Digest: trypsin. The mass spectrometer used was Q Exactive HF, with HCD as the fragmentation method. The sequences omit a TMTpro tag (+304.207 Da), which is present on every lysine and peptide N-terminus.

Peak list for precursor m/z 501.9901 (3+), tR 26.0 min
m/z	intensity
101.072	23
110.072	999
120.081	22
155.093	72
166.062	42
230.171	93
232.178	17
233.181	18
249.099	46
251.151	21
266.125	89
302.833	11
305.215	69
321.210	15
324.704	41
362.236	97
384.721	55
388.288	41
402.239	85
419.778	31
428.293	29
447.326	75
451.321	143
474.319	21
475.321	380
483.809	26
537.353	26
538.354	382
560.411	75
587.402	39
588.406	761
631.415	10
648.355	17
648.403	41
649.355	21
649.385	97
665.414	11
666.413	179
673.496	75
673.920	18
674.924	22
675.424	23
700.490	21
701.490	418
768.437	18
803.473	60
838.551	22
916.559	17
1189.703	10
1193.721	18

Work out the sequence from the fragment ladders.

Converting the precursor at m/z 501.9901 (3+) to neutral mass gives 1502.948 Da.

y ladder (C-terminus first), start = water + proton (19.018):
y1 451.321: +432.303 = K(+304.21)
y2 538.354: +87.033 = S
y3 666.413: +128.059 = Q
y4 803.473: +137.060 = H
y5 916.559: +113.086 = L/I
Mass difference, last y ion to MH+: 587.40 = unidentified residues

b ions, from the N-terminus, starting at a proton (1.007):
b1 362.236: +361.229 = G with the terminal +304.21
b2 475.321: +113.085 = L/I
b3 588.406: +113.085 = L/I
b4 701.490: +113.084 = L/I
b5 838.551: +137.061 = H
MH+ less water exceeds the last b ion by 647.39, corresponding to unidentified residues

Peptide matched to the spectrum: GLLIHQSK, computed mass 1502.943 Da. The ladders do not distinguish L from I.

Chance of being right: 99%
Peak labels:
mz,ion
101.07,Q immonium
110.07,H immonium
251.15,internal-IH
266.13,internal-HQ
305.22,tag ion
324.70,y3-18^2
362.24,b1
402.24,y4^2
419.78,b5^2
447.33,a2
451.32,y1
475.32,b2
483.81,b6^2
538.35,y2
560.41,a3
588.41,b3
648.40,y3-18
649.39,y3-17
666.41,y3
673.50,a4
701.49,b4
803.47,y4
838.55,b5
916.56,y5